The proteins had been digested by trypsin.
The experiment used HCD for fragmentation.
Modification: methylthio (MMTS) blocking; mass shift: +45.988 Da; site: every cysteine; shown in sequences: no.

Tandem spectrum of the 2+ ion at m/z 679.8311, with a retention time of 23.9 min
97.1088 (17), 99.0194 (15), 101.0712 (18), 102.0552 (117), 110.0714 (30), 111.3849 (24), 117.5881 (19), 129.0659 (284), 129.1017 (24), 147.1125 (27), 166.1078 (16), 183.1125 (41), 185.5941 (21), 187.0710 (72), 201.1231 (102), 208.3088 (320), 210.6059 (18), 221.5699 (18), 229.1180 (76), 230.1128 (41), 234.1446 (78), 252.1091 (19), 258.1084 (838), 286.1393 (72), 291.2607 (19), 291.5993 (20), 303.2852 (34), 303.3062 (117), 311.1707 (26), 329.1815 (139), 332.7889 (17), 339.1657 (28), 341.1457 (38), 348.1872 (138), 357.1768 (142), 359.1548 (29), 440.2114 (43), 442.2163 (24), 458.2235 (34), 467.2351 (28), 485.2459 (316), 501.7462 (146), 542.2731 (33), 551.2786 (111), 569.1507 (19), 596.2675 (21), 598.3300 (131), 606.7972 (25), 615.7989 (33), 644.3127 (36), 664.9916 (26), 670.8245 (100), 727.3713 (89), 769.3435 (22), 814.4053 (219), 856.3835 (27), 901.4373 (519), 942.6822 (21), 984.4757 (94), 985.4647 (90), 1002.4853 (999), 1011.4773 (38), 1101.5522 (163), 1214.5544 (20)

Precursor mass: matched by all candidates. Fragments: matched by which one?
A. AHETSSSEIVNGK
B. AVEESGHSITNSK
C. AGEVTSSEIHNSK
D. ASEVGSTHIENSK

C fits best. How many b and y ions does each candidate match? 2 for A, 5 for B, 19 for C and 8 for D.

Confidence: near certain, 99%
Interpreted peaks:
1002.4853	y9
258.1084	b3
901.4373	y8
485.2459	y4
129.0659	b2
814.4053	y7
1101.5522	y10
501.7462	y9++
357.1768	b4
329.1815	a4
348.1872	y3
598.3300	y5
102.0552	imm. E
551.2786	y10++
201.1231	int(VT)
670.8245	prec-H2O++
984.4757	y9-H2O
985.4647	y9-NH3
727.3713	y6
234.1446	y2
229.1180	int(EV)
286.1393	int(GEV)
187.0710	int(GE)
440.2114	b5-H2O
183.1125	int(VT-H2O)
230.1128	a3
1011.4773	b10
644.3127	y12++
458.2235	b5
615.7989	y11++
542.2731	y10-H2O++
110.0714	imm. H
467.2351	y4-H2O
339.1657	b4-H2O
147.1125	y1
606.7972	y11-H2O++
129.1017	y1-H2O
442.2163	y8-H2O++
252.1091	int(HN)
101.0712	a2